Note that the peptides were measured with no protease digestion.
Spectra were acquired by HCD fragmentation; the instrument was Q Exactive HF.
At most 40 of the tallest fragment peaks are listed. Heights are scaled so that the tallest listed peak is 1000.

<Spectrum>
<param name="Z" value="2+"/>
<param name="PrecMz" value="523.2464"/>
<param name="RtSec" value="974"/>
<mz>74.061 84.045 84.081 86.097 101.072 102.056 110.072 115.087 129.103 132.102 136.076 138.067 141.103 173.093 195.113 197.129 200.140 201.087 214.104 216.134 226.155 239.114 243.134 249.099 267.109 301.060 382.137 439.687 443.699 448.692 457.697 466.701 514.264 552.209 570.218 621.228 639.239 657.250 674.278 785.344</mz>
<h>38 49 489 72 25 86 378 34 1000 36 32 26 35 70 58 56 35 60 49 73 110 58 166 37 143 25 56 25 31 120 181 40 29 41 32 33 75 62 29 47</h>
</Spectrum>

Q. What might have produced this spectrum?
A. HEDSTSKEL
Confidence: 0.99

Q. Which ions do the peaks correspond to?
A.
74.061: immonium T
84.045: immonium E-H2O
84.081: immonium K-NH3
86.097: immonium L/I
102.056: immonium E
110.072: immonium H
132.102: y1
239.114: a2
243.134: y2-H2O
249.099: b2-H2O
267.109: b2
382.137: b3
448.692: b8-H2O++
457.697: b8++
552.209: b5-H2O
570.218: b5
639.239: b6-H2O
657.250: b6
785.344: b7